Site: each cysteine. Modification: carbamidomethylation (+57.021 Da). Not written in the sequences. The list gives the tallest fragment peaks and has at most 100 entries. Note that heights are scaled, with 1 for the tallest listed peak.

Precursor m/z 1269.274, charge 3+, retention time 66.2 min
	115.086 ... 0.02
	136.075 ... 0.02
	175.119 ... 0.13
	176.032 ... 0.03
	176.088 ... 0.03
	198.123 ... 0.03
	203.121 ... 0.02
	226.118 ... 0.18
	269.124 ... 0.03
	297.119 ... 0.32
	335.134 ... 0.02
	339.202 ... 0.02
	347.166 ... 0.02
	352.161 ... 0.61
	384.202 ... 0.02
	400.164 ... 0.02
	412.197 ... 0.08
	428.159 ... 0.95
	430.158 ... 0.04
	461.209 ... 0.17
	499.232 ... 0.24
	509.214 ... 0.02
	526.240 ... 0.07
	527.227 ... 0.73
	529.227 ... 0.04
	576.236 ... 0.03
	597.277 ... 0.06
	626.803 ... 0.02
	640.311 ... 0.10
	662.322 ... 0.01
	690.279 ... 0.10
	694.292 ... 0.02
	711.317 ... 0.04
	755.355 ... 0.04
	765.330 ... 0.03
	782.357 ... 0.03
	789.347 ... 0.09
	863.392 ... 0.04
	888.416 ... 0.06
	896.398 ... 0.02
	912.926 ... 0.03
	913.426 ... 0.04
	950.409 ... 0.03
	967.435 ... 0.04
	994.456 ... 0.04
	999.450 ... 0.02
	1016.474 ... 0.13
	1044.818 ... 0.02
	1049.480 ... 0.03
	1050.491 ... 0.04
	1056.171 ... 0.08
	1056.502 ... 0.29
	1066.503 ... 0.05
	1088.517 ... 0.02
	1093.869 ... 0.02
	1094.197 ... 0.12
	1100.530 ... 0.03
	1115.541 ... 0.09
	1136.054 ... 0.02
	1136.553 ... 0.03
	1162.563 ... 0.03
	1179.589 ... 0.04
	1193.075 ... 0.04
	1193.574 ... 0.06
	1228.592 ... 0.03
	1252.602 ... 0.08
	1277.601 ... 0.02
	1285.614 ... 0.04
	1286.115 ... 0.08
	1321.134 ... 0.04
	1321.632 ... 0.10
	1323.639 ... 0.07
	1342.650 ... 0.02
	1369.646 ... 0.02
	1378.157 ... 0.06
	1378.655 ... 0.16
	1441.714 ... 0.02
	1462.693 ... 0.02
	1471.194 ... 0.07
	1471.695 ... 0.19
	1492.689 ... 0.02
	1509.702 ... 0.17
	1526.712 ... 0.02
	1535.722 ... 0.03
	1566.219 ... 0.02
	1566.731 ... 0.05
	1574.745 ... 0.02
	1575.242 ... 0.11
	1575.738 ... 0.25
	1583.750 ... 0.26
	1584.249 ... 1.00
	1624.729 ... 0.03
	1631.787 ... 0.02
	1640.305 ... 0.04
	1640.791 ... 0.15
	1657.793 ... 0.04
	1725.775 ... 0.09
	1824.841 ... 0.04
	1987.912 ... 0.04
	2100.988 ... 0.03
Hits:
1. (-17.03)-QNAMVLPQWNANANAVLYVTDGEAHVQVVNDNGDR (confidence 0.99)
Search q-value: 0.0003
Stretches of unproven order: Q1-A3, P7-Q8, G22-E23, G33-D34
Matched peaks:
175.119,y1
347.166,y3
461.209,y4
576.236,y5
690.279,y6
789.347,y7
888.416,y8
1016.474,y9
1115.541,y10
1252.602,y11
626.803,y11^2
1323.639,y12
662.322,y12^2
1509.702,y14
755.355,y14^2
1624.729,y15
1725.775,y16
863.392,y16^2
1824.841,y17
912.926,y17^2
1987.912,y18
994.456,y18^2
2100.988,y19
1100.530,y20^2
1136.054,y21^2
1193.075,y22^2
1228.592,y23^2
1285.614,y24^2
1321.134,y25^2
1378.157,y26^2
1471.194,y27^2
1583.750,y29^2
297.119,b3
428.159,b4
527.227,b5
640.311,b6
999.450,y9-NH3
1369.646,y26-NH3^2
1526.712,y28-NH3^2
1574.745,y29-H2O^2
1575.242,y29-NH3^2
1631.787,y30-NH3^2
509.214,b5-H2O
269.124,a3
400.164,a4
499.232,a5
198.123,PQ-CO internal
226.118,PQ internal
339.202,LPQ internal
412.197,PQW internal
526.240,PQWN internal
597.277,PQWNA internal
711.317,PQWNAN internal
136.075,immonium Y
913.426,y17^2 13C
1136.553,y21^2 13C
1193.574,y22^2 13C
1286.115,y24^2 13C
1321.632,y25^2 13C
1378.655,y26^2 13C
1471.695,y27^2 13C
1575.738,y29-NH3^2 13C

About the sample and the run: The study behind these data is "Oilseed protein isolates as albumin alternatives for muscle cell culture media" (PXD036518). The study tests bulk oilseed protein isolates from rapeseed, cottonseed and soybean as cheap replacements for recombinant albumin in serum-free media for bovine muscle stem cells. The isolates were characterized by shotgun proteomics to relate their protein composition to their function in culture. Experimental condition: organism: Brassica napus; material: rapeseed protein isolate; extract: alkaline extraction, acid precipitation, soluble at pH 7.2, ultrafiltration 3 kDa. The protease used was trypsin. Spectra were recorded on Orbitrap Exploris 480 using HCD fragmentation.